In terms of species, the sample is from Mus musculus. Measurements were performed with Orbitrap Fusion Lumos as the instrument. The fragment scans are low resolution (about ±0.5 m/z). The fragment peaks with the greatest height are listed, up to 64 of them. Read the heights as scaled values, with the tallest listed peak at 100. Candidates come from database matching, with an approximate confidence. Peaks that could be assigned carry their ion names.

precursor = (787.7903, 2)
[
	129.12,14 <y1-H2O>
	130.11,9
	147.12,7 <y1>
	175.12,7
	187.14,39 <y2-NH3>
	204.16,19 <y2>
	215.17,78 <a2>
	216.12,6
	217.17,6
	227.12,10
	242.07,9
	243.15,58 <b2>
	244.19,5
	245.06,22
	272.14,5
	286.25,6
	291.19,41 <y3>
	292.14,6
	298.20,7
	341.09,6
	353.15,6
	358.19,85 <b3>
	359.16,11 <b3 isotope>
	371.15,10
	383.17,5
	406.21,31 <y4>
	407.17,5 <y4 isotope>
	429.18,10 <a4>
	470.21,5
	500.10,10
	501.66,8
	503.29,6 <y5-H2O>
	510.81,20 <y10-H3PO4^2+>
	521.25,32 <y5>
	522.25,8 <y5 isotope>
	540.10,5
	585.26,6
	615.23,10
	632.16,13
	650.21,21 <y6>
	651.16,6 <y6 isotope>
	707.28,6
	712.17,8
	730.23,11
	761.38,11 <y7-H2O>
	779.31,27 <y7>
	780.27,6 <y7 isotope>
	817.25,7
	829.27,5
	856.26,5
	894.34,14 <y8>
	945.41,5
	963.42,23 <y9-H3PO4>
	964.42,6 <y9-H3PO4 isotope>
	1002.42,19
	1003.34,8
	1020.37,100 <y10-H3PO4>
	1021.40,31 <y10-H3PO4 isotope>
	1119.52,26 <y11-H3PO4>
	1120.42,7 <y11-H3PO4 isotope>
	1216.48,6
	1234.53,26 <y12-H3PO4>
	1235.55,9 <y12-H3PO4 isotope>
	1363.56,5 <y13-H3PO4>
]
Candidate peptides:
- IEDVGS(+79.97)DEEDDSGK: confident
Formula: C58H92N15O34P | Error: -0.5 ppm | Cleavages seen: 10 of 13 | From protein: Heat shock protein HSP 90-beta (Hsp90ab1, P11499) | Protein positions: 250-263 | Taxon: Mus musculus | Stretches of unproven order: I1-E2, V4-S6